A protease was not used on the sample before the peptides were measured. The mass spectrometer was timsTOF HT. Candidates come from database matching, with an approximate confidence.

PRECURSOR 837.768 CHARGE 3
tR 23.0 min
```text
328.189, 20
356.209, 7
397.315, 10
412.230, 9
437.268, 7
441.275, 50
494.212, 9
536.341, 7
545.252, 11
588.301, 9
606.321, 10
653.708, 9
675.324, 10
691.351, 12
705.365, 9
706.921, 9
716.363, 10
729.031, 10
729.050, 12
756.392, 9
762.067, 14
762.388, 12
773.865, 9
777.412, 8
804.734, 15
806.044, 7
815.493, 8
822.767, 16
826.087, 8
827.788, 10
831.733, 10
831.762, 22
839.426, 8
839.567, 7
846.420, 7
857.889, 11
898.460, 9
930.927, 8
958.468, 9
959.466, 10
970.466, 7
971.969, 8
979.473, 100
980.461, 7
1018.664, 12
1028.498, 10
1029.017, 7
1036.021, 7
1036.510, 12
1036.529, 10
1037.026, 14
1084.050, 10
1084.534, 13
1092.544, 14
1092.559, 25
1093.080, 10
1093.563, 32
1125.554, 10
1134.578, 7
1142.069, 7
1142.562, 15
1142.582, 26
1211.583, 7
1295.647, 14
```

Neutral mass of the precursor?
Applying (m/z − 1.00728) × 3 yields 2510.282 Da.

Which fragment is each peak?
588.301,y6
716.363,y7
958.468,y9
545.252,y10++
773.865,y14++
930.927,y17++
979.473,y18++
1036.021,y19++
1092.559,y20++
1142.069,y21++
328.189,b3
441.275,b4
777.412,b14++
898.460,b16++
1084.050,b20++
1134.578,b21++
970.466,y18-H2O++
536.341,b5-H2O
1125.554,b21-H2O++
831.762,parent-H2O+++
959.466,y9 M+1
1036.529,y19++ M+1
1037.026,y19++ M+2
1142.562,y21++ M+1

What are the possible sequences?
VEVLLPDKAAEEKMNQQGADTPK
Probability: 0.99

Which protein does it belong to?
SEC14-like protein 2 (Sec14l2, Q99J08), residues 381 to 403.

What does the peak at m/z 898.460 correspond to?
Ion: b16++. m/z: 898.460. Corresponds to the first 16 residues (VEVLLPDKAAEEKMNQ), charge 2+.